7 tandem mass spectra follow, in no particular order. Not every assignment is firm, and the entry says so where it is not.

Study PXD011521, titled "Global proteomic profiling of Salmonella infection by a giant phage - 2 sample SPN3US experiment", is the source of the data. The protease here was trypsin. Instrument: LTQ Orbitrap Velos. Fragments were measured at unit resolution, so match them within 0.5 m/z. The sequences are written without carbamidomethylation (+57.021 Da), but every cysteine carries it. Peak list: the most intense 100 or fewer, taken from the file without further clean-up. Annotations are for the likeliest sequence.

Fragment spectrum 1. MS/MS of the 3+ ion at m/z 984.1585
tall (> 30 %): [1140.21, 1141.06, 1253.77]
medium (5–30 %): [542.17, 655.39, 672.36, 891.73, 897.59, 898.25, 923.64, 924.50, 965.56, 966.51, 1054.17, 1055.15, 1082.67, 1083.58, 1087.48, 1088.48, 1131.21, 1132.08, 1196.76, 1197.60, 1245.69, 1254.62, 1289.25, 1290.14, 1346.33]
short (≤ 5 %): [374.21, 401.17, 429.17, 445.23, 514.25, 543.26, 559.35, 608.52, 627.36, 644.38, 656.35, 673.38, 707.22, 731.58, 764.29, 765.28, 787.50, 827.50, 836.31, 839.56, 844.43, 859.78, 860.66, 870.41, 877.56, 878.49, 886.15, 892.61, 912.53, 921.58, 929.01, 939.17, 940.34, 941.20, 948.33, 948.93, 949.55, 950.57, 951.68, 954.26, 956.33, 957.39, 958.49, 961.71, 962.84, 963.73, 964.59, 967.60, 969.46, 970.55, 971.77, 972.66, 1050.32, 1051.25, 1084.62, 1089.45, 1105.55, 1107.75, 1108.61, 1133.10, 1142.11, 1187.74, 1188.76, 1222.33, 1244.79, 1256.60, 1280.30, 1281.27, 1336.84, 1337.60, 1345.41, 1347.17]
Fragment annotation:
m/z 1140.21: y20(2+)
m/z 1253.77: y22(2+)
m/z 1196.76: y21(2+)
m/z 1289.25: y23(2+)
m/z 1082.67: y19(2+)
m/z 923.64: y16(2+)
m/z 1054.17: y18(2+)
m/z 897.59: y24(3+)
m/z 542.17: b5-NH3
m/z 672.36: b6
m/z 673.38: b6+i
m/z 559.35: b5
m/z 877.56: y7
m/z 543.26: b5-NH3+i
m/z 374.21: b3
m/z 445.23: b4
m/z 787.50: b7
m/z 1105.55: b10
m/z 844.43: b8
Rank 1: FLLANLN(+0.98)GFNPATDMVKPEEM(+15.99)VVLDR [tentative, 55%]; FLLANLN(+0.98)GFNPATDM(+15.99)VKPEEMVVLDR [tentative, 40%]
The peaks do not settle the modification site.

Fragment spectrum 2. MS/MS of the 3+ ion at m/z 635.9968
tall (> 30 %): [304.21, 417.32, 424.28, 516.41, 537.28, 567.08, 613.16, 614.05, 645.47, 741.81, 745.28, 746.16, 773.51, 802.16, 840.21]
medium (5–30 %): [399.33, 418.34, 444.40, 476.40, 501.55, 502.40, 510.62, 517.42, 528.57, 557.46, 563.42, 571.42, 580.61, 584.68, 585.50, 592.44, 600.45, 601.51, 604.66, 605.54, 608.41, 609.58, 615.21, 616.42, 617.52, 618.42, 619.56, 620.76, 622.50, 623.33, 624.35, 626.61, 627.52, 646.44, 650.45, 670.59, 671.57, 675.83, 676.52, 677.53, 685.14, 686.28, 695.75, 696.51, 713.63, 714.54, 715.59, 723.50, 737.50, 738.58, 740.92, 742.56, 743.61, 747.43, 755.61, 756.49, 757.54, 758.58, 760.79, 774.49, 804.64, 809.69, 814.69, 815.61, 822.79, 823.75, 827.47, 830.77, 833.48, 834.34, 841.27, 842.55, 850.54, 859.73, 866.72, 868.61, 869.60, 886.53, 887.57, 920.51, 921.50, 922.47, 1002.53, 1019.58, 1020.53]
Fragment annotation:
m/z 802.16: b14(2+)
m/z 745.28: b13(2+)
m/z 417.32: y3
m/z 304.21: y2
m/z 645.47: y5
m/z 516.41: y4
m/z 537.28: y9(2+)
m/z 773.51: y6
m/z 1020.53: b9
m/z 747.43: b6
m/z 866.72: b15(2+)
m/z 886.53: y7
m/z 815.61: y14(2+)
m/z 756.49: y6-NH3
m/z 921.50: b8
m/z 869.60: y7-NH3
m/z 418.34: y3+i
m/z 646.44: y5+i
m/z 517.42: y4+i
m/z 580.61: y10(2+)
m/z 399.33: y3-H2O
m/z 868.61: y7-H2O
Rank 1: FEIN(+0.98)ELSSVIQEVLER [tentative, 45%]; FEINELSSVIQ(+0.98)EVLER [doubtful, 35%]
The peaks do not settle the modification site.

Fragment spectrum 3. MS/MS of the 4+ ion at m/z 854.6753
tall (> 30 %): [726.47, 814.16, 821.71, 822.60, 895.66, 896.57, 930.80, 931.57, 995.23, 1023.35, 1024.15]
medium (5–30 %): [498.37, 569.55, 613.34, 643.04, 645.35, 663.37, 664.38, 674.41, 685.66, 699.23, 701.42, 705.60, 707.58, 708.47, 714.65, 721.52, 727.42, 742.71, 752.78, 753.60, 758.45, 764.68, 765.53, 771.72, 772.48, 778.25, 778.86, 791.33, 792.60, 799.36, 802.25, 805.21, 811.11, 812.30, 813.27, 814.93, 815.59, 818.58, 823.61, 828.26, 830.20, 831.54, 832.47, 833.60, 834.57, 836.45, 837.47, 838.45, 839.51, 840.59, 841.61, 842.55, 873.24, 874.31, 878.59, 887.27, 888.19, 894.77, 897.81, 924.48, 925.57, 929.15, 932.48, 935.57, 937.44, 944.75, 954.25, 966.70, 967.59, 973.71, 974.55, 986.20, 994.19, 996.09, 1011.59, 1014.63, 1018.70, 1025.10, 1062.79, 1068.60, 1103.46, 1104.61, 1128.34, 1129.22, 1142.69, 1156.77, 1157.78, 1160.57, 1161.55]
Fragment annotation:
m/z 895.66: y15(2+)
m/z 995.23: y18(2+)
m/z 1023.35: y19(2+)
m/z 930.80: y16(2+)
m/z 814.16: b17(2+)
m/z 726.47: b7
m/z 966.70: y17(2+)
m/z 924.48: y8
m/z 1160.57: b11
m/z 1103.46: b10
m/z 727.42: b7+i
m/z 498.37: b5
m/z 613.34: b6
m/z 925.57: y8+i
m/z 1161.55: b11+i
m/z 944.75: b19(2+)
m/z 1104.61: b10+i
Rank 1: IVTALDIM(+15.99)TEGPLGGAAFNN(+0.98)EFGRPALTGYFR [tentative, 50%]; IVTALDIM(+15.99)TEGPLGGAAFN(+0.98)NEFGRPALTGYFR [tentative, 40%]
The peaks do not settle the modification site.

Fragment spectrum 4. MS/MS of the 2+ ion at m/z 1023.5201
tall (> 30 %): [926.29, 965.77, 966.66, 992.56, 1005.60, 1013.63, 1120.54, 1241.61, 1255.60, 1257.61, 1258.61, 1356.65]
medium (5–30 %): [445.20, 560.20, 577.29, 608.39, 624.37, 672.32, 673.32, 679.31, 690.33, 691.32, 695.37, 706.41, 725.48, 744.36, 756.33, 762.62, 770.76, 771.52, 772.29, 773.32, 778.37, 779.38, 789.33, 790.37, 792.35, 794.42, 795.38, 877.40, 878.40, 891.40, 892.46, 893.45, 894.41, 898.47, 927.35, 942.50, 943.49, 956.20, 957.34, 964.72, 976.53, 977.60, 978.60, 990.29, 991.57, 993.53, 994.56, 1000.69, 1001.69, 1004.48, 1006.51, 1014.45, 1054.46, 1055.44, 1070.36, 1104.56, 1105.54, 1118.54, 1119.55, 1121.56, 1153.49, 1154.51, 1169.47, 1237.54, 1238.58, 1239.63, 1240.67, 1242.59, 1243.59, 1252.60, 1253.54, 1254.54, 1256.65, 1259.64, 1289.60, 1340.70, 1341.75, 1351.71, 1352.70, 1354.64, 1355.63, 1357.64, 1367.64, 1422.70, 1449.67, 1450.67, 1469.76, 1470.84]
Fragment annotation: none made
Rank 1: none found

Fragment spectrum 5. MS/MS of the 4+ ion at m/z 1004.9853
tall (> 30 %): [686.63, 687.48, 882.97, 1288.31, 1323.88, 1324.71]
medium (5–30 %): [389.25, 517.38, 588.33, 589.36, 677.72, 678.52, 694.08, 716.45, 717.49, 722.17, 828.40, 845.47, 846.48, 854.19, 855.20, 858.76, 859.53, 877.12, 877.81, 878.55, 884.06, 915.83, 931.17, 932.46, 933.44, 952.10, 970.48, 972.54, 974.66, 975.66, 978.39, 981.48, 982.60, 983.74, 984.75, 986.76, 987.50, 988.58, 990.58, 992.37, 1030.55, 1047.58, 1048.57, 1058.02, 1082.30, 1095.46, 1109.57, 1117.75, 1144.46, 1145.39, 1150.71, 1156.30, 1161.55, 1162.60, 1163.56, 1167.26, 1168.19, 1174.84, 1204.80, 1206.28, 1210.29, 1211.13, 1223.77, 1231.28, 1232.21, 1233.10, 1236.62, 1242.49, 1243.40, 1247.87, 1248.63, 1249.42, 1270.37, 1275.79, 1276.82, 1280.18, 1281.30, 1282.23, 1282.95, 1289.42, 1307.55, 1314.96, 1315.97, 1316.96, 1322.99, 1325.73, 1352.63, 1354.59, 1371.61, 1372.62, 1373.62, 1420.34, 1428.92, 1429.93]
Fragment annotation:
m/z 1323.88: b23(2+)
m/z 686.63: y12(2+)
m/z 882.97: b23(3+)
m/z 1288.31: b22(2+)
m/z 1231.28: b21(2+)
m/z 932.46: y8
m/z 389.25: y3
m/z 588.33: y5
m/z 716.45: y6
m/z 933.44: y8+i
m/z 1174.84: b20(2+)
m/z 1428.92: b25(2+)
m/z 1371.61: y12
m/z 845.47: y7
m/z 517.38: y4
m/z 1236.62: b11
m/z 1047.58: y9
m/z 828.40: y7-NH3
m/z 981.48: a9
m/z 1161.55: y10
m/z 589.36: y5+i
m/z 1354.59: y12-NH3
m/z 1030.55: y9-NH3
Rank 1: FQAANLQVHNIYAEYVH(+15.99)FADLNAPLNDSEQAQLTR [tentative, 45%]; FQAANLQVH(+15.99)NIYAEYVHFADLNAPLNDSEQAQLTR [doubtful, 10%]; FQAANLQVH(+15.99)NLYAEYVHFADLNAPLNDSEQAQLTR [doubtful, 10%]

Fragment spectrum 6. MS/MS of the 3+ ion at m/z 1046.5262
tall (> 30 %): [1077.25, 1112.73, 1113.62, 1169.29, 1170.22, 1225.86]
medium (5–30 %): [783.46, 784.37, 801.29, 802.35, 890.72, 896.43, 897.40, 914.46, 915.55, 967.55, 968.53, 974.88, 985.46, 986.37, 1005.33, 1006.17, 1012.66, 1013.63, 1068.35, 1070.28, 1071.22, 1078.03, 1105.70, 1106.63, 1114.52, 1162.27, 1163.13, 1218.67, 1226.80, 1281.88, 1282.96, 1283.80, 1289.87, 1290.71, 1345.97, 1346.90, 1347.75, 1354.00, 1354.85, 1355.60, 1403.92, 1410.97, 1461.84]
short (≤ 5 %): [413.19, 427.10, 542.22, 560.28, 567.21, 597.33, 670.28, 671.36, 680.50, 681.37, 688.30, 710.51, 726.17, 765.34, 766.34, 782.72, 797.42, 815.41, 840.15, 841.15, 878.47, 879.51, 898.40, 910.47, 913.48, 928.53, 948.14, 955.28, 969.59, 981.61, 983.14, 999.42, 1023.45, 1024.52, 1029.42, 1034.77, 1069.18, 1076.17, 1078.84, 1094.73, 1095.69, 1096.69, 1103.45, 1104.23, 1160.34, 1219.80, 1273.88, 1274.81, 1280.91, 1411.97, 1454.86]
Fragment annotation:
m/z 1112.73: y20(2+)
m/z 1169.29: y21(2+)
m/z 1077.25: y19(2+)
m/z 1225.86: y22(2+)
m/z 1289.87: y23(2+)
m/z 783.46: y14(2+) or b7-H2O
m/z 1012.66: y18(2+)
m/z 914.46: b8
m/z 1354.00: y24(2+)
m/z 801.29: b7
m/z 896.43: b8-H2O
m/z 897.40: b8-H2O+i
m/z 967.55: b9-H2O
m/z 985.46: b9
m/z 802.35: b7+i
m/z 915.55: b8+i
m/z 597.33: y5
m/z 840.15: y15(2+)
m/z 542.22: b5-H2O
m/z 560.28: b5
m/z 688.30: b6
m/z 413.19: b4-H2O
m/z 1023.45: y9
m/z 710.51: y6
Rank 1: SETIEQLIAEDETLDANELGE(+14.02)ILHAIEK [tentative, 55%]; SETIEQLIAEDETLDANE(+14.02)LGEILHAIEK [doubtful, 20%]
The peaks do not settle the modification site.

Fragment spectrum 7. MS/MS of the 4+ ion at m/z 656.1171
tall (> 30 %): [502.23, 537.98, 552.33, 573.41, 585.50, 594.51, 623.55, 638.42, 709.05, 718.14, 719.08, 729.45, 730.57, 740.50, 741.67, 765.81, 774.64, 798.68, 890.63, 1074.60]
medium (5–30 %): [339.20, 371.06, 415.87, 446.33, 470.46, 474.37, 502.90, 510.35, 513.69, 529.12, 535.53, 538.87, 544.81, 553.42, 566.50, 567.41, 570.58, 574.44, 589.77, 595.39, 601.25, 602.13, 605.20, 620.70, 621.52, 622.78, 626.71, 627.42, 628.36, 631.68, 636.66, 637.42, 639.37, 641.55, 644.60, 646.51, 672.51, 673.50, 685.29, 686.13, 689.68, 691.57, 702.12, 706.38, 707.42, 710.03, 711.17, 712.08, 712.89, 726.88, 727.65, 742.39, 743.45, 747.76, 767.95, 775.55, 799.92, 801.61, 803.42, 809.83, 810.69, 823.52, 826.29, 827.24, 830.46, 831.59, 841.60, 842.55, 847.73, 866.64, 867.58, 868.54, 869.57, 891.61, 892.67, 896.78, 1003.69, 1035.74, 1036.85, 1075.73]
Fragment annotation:
m/z 718.14: y14(2+)
m/z 729.45: y7
m/z 552.33: b6
m/z 573.41: y5
m/z 890.63: b9
m/z 730.57: y7+i
m/z 774.64: y15(2+)
m/z 1074.60: b11 or b22(2+)
m/z 830.46: y8
m/z 1035.74: y20(2+)
m/z 474.37: y4
m/z 891.61: b9+i
m/z 672.51: y6
m/z 831.59: y8+i
m/z 1003.69: b10
m/z 866.64: y17(2+)
m/z 574.44: y5+i
m/z 553.42: b6+i
m/z 339.20: b4-NH3
Rank 1: LGANPVPLQLAIGAEE(+14.02)GFTGVVDLVK [doubtful, 25%]; LGANPVPLQLAIGAE(+14.02)EGFTGVVDLVK [doubtful, 15%]
The peaks do not settle the modification site.